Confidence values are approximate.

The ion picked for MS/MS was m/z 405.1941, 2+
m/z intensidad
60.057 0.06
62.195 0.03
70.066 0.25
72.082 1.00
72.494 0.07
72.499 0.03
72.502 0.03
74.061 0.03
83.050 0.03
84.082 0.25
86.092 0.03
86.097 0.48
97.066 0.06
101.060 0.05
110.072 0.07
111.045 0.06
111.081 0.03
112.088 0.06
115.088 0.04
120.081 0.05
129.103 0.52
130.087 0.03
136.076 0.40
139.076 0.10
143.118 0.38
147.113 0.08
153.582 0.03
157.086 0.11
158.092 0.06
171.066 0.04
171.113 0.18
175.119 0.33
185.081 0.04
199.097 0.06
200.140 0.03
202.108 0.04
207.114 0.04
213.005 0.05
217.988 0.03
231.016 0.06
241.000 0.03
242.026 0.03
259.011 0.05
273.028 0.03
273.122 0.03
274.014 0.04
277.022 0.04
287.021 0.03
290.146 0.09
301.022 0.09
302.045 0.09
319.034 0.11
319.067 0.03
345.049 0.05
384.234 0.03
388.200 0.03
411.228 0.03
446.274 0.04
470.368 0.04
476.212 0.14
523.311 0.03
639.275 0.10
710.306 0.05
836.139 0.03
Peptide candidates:
1. VAYGEDR 98%
Formula: C34H52N10O13
Labelled peaks: 72.082 [immonium V] | 112.088 [immonium R-NH3] | 136.076 [immonium Y] | 143.118 [a2] | 158.092 [y1-NH3] | 171.113 [b2] | 175.119 [y1] | 273.122 [y2-NH3] | 290.146 [y2] | 476.212 [y4] | 639.275 [y5] | 710.306 [y6]

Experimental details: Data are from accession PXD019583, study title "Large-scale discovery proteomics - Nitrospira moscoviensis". The sample analysed here came from Nitrospira moscoviensis. Conditions of this sample: strain: M-1; genome: NZ_CP011801.1; material: cells; medium: NOB mineral salts medium with nitrite; setting: membrane bioreactor, steady state; extract: membrane protein fraction (DDM solubilised). The digesting enzyme was trypsin. Acquired on Q Exactive.